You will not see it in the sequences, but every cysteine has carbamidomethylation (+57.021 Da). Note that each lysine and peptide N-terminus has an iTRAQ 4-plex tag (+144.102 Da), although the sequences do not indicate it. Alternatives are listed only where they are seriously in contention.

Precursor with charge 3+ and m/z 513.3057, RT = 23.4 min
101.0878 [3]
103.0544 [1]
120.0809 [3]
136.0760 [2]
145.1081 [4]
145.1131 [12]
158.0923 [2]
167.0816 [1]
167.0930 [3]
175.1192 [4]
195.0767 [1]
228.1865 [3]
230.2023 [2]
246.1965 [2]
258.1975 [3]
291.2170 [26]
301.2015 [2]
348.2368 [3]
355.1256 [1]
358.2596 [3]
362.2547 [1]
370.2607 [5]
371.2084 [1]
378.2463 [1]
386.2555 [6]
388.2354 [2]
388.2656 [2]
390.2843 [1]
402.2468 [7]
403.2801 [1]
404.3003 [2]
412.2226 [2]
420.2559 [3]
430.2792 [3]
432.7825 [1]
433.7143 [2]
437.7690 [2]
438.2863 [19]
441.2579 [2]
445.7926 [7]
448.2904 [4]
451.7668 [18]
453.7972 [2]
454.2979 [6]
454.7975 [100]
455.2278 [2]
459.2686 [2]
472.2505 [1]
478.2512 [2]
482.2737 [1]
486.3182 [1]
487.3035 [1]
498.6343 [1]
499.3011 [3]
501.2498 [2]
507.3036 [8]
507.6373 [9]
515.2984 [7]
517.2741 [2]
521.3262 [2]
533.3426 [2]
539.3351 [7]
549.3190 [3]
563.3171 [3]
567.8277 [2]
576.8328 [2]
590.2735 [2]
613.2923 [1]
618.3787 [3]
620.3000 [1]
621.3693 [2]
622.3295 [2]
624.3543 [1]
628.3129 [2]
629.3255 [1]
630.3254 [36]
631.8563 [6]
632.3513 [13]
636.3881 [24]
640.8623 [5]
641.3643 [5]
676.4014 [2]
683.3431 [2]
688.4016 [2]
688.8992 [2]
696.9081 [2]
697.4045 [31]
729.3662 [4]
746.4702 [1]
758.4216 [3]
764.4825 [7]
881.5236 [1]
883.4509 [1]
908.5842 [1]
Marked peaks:
120.0809,immonium F
230.2023,a1
258.1975,b1
291.2170,y1
358.2596,a2
370.2607,internal KP
386.2555,b2
388.2354,internal DK
438.2863,y2
445.7926,y5-18(2+)
451.7668,b5(2+)
454.7975,y5(2+)
487.3035,a3
507.3036,precursor-18(3+)
507.6373,precursor-18(3+) iso1
515.2984,b3
517.2741,internal EDK
521.3262,y3-18
539.3351,y3
567.8277,y7-18(2+)
576.8328,y7(2+)
618.3787,y4-18
624.3543,b8(2+)
630.3254,b4
631.8563,y8-18(2+)
632.3513,y8-17(2+)
636.3881,y4
640.8623,y8(2+)
641.3643,y8(2+) iso1
908.5842,y5
Best candidate: LQEDKPTFK, secure
PTMs: only the fixed ones; Molecular formula: C62[13C]9H116N15[15N]3O19; Cleavages seen: 8 of 8; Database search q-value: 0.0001; From protein: Caldesmon (CALD1, Q05682); Protein positions: 451-459; Organism: Homo sapiens; Neutral mass: 1536.895 Da

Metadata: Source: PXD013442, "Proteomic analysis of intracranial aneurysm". The material is from Homo sapiens. The study examines the proteomic basis of intracranial aneurysm formation, rupture and subsequent cerebral vasospasm. Pooled brain vessel tissue and serum from three patient subgroups with intracranial aneurysm and a control group without cerebrovascular disorder were compared by iTRAQ labelling, with each run holding all four groups. Experimental condition: material: brain vessel tissue; groups in itraq mix: control and three intracranial aneurysm subgroups (pooled). Digested with trypsin. Tandem mass spectra were obtained on LTQ Orbitrap by means of HCD fragmentation.